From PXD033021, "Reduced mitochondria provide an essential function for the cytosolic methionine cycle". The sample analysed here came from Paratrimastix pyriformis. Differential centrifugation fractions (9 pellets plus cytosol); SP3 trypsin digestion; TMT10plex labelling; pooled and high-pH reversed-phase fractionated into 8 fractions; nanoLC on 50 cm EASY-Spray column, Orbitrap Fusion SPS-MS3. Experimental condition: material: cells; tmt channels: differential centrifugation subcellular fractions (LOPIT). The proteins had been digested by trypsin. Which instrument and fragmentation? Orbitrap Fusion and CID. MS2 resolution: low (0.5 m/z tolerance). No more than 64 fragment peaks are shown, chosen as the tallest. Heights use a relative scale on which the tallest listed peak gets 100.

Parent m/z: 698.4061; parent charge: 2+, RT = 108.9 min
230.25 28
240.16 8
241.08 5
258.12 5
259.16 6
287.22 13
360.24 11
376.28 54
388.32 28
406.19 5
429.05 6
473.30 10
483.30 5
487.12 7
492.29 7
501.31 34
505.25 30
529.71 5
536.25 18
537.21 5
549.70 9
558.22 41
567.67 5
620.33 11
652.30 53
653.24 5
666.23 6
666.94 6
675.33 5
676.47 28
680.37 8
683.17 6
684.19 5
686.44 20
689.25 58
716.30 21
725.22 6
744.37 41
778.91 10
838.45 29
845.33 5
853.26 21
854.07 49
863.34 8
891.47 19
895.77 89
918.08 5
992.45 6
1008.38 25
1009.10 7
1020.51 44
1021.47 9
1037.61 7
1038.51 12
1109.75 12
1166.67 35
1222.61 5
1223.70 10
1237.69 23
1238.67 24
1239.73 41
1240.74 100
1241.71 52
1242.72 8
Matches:
  [TMT6plex]-GTLGWFEK[TMT6plex]: very strong, 99%
Formula: C61[13C]8H104N12[15N]2O16
Calculated mass: 1394.7964 Da
Error: +0.9 ppm
Bonds covered: 7 of 7
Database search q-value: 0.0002
From protein: Ubiquitin hydrolase (PAPYR_2143, A0ABQ8UTZ8)
Residues: 670-677
Organism: Paratrimastix pyriformis
What each peak is: 376.28 (y1); 505.25 (y2); 652.30 (y3); 838.45 (y4); 1109.75 (y7); 287.22 (b1); 388.32 (b2); 501.31 (b3); 558.22 (b4); 744.37 (b5); 891.47 (b6); 1020.51 (b7); 483.30 (b3-H2O); 259.16 (a1); 360.24 (a2); 473.30 (a3); 992.45 (a7); 689.25 (precursor-H2O²⁺); 653.24 (y3+i); 1021.47 (b7+i)